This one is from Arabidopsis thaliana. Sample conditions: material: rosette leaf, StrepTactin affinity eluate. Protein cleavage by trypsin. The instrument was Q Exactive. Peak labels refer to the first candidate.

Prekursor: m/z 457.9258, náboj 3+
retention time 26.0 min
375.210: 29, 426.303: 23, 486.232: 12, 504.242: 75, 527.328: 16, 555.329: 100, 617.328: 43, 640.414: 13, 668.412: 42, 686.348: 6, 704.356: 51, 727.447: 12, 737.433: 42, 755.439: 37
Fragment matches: [(504.242, "y4"), (617.328, "y5 +L"), (704.356, "y6 +S"), (555.329, "b4"), (668.412, "b5 +L"), (755.439, "b6 +S"), (486.232, "y4-H2O"), (686.348, "y6-H2O"), (737.433, "b6-H2O"), (527.328, "a4"), (640.414, "a5"), (727.447, "a6")]
Possible sequences:
#1 (+57.02)-RVLELSLEEAR (25%)
#2 RVLE(+57.02)LSLEEAR (15%)
Measured neutral mass: 1370.756 Da